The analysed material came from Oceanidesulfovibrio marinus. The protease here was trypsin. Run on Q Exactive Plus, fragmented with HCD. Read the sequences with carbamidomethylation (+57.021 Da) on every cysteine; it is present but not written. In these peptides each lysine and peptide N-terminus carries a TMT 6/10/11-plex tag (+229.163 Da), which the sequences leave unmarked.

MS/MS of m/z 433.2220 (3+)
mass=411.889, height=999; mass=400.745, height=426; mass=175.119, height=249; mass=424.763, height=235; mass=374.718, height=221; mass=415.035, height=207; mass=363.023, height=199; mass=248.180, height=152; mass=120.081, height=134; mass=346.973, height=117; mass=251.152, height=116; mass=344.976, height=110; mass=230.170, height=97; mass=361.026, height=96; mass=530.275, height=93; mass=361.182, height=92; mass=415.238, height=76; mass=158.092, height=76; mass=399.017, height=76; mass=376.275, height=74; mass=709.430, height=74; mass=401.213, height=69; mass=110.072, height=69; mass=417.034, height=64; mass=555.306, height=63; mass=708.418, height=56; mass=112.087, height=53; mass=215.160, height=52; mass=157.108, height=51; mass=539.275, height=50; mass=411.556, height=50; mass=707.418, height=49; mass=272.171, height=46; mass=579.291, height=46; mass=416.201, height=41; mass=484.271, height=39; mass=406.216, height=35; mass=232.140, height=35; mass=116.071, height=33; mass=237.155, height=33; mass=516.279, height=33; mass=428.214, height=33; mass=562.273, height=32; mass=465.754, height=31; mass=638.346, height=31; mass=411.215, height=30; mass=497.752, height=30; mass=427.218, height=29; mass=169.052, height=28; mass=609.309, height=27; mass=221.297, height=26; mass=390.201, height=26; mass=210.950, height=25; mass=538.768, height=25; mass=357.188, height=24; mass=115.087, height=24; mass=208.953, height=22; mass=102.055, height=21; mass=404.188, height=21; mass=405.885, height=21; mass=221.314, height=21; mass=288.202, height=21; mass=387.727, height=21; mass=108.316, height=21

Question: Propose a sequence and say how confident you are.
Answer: RDAM[Oxidation]FAGER, 98%

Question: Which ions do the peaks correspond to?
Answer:
* 102.055 = imm E
* 112.087 = imm R-NH3
* 120.081 = imm F
* 157.108 = y1-H2O
* 158.092 = y1-NH3
* 175.119 = y1
* 230.170 = intact tag
* 251.152 = b2++
* 361.182 = y3
* 411.889 = p-CH4SO+++
* 427.218 = p-H2O+++
* 484.271 = b2-NH3
* 497.752 = b7++
* 555.306 = b3-NH3
* 562.273 = b8++
* 579.291 = y5

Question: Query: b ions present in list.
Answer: b2, b7 and b8.

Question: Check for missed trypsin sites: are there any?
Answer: Yes, 1; the enzyme did not cut after R1.